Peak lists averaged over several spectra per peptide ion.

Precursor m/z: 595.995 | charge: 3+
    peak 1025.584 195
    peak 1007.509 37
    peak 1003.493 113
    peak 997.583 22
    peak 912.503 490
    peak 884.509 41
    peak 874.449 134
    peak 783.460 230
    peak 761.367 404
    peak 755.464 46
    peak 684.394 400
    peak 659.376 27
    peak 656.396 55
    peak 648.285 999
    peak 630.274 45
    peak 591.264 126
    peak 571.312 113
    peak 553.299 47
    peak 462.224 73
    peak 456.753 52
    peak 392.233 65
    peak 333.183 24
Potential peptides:
- RLEATLVELLGEEASR [99%]
Modifications: none
Formula: C76H132N22O27
Cleavages seen: 9 of 15
Peak identities: 648.285 y6; 912.503 b8; 761.367 y7; 684.394 b6; 783.460 b7; 1025.584 b9; 874.449 y8; 591.264 y5; 571.312 b5; 1003.493 y9; 462.224 y4; 392.233 b7 2+; 656.396 a6; 456.753 b8 2+; 553.299 b5-H2O; 755.464 a7; 630.274 y6-H2O; 884.509 a8; 333.183 y3; 997.583 a9

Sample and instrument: Species sampled: Zea mays. Fragmentation | CID.